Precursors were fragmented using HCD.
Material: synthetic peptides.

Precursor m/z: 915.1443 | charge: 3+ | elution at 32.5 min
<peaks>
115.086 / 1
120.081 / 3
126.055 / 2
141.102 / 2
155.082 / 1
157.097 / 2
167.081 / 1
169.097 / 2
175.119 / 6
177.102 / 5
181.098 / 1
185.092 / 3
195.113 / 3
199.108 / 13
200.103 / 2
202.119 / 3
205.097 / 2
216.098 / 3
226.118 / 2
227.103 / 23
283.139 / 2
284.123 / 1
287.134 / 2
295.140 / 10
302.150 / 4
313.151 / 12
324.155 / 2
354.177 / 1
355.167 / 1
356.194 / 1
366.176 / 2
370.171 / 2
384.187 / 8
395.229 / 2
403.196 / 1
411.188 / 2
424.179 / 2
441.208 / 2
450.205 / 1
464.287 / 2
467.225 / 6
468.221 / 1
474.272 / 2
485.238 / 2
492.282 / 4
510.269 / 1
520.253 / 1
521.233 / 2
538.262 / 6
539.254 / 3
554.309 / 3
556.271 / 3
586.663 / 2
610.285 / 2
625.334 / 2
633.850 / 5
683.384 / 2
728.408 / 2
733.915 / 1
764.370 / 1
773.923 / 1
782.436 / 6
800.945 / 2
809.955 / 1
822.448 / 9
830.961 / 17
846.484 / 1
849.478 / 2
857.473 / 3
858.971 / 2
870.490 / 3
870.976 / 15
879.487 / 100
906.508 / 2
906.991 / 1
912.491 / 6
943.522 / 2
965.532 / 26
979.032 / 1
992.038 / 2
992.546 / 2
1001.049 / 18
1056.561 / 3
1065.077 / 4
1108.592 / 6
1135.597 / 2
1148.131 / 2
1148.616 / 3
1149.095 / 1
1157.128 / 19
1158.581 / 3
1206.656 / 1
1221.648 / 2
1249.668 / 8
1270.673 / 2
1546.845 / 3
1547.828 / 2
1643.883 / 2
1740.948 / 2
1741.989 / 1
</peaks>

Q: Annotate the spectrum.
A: 175.119: y1 +R, 728.408: y7, 912.491: y9 +PS, 633.850: y12++ +PTR, 683.384: y13++ +V, 733.915: y14++ +T, 782.436: y15++ +P, 830.961: y16++ +P, 879.487: y17++ +P, 965.532: y19++ +TA, 1001.049: y20++ +A, 1065.077: y21++ +Q, 1108.592: y22++ +S, 1157.128: y23++ +P, 1221.648: y24++ +E, 205.097: b2 +GF, 302.150: b3 +P, 356.194: y7-NH3++, 1249.668: y12-NH3, 625.334: y12-NH3++, 1546.845: y15-NH3, 773.923: y15-NH3++, 1643.883: y16-NH3, 822.448: y16-NH3++, 1740.948: y17-NH3, 870.490: y17-H2O++, 870.976: y17-NH3++, 992.038: y20-H2O++, 992.546: y20-NH3++, 1056.561: y21-NH3++, 1148.616: y23-NH3++, 177.102: a2, 141.102: internal AP-CO, 155.082: internal PG, 157.097: internal PS-CO, 167.081: internal PS-H2O, 169.097: internal AP, 181.098: internal PT-H2O, 185.092: internal PS, 195.113: internal PP, 199.108: internal PT, 200.103: internal QA, 216.098: internal SQ, 226.118: internal PGA, 227.103: internal PE, 287.134: internal SQA, 295.140: internal PSQ-H2O, 313.151: internal PSQ, 324.155: internal PEP, 384.187: internal PSQA, 395.229: internal PPTV, 411.188: internal PEPS, 485.238: internal PSQAT, 492.282: internal PPPTV, 556.271: internal PSQATA, 610.285: internal PEPSQA, 120.081: F immonium

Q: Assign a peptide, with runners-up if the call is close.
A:
1) GFPEPSQATAPPPTVPTRPSPGAIQSR - confident

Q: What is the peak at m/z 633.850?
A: Peak at m/z 633.850, assigned y12++: the last 12 residues (PTRPSPGAIQSR), charge 2+.

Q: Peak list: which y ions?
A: y1, y7, y9, y12, y13, y14, y15, y16, y17, y19, y20, y21, y22, y23 and y24.

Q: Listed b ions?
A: b2 and b3.

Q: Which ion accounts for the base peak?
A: The ion y17++ gives the peak at m/z 879.487; it corresponds to the last 17 residues (PPPTVPTRPSPGAIQSR), charge 2+.